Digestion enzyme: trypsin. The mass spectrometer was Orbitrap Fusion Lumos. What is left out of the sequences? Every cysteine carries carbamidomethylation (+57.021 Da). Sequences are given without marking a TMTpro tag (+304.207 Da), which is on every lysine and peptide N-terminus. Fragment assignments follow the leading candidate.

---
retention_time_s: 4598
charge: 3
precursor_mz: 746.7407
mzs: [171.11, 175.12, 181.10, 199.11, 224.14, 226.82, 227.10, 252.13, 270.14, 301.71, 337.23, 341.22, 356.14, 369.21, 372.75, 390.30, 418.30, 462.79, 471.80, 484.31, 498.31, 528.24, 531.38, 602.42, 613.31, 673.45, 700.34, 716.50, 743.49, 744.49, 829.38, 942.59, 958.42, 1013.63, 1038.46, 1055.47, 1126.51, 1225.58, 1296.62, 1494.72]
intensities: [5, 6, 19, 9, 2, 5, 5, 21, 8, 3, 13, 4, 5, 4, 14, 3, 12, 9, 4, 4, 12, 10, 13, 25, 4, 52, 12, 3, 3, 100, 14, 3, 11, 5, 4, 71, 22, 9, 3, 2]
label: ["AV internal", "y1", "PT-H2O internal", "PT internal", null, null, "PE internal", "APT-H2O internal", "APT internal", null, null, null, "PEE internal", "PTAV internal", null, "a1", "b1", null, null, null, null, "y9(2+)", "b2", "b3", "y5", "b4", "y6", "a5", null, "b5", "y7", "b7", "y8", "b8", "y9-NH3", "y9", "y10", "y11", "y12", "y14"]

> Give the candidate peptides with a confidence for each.
LIAAAPTAVAPEESGFYAR (99%)

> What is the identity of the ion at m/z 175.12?
The ion y1 gives the peak at m/z 175.12; it corresponds to the last residue (R), charge 1+.

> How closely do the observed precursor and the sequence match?
Calculation gives m/z 746.7412, hence an error of -0.6 ppm.

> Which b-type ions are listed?
b1, b2, b3, b4, b5, b7 and b8.

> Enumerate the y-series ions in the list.
y1, y5, y6, y7, y8, y9, y10, y11, y12 and y14.